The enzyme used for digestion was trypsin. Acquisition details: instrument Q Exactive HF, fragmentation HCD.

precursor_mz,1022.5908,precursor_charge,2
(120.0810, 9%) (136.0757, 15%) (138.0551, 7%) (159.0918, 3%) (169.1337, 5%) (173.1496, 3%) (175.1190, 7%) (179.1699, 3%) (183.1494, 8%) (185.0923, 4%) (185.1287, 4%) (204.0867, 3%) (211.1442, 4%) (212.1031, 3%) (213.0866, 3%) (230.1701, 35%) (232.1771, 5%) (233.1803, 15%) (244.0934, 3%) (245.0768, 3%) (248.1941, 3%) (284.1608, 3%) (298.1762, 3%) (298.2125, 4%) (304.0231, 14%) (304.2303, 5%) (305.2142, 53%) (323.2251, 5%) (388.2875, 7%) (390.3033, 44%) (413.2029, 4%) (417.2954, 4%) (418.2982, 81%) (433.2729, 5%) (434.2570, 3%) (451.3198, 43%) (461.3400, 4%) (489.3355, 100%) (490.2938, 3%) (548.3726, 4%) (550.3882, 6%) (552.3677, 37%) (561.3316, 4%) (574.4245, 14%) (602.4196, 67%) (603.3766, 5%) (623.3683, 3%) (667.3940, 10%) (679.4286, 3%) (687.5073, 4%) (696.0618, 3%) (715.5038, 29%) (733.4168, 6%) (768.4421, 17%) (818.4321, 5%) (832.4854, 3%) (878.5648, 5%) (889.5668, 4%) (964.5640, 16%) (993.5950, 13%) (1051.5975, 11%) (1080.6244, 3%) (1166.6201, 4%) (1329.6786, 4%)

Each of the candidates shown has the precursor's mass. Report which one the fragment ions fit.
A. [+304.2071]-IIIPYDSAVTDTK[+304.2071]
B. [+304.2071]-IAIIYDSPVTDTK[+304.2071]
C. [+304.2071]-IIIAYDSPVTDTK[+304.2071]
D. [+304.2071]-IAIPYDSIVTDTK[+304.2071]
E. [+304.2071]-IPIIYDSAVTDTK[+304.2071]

Selected: B, [+304.2071]-IAIIYDSPVTDTK[+304.2071]. b and y ions that find a matching peak: 5 for A, 15 for B, 13 for C, 7 for D and 5 for E.

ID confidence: 99%
Assignments: 136.0757 (imm. Y), 185.0923 (int. SP), 185.1287 (int. AI), 284.1608 (int. SPV), 298.1762 (int. PVT), 298.2125 (int. AII), 305.2142 (tag ion), 390.3033 (a1), 413.2029 (int. PVTD), 418.2982 (b1), 451.3198 (y1), 461.3400 (a2), 489.3355 (b2), 552.3677 (y2), 574.4245 (a3), 602.4196 (b3), 667.3940 (y3), 687.5073 (a4), 715.5038 (b4), 768.4421 (y4), 878.5648 (b5), 964.5640 (y6), 993.5950 (b6), 1051.5975 (y7), 1080.6244 (b7), 1166.6201 (y8), 1329.6786 (y9)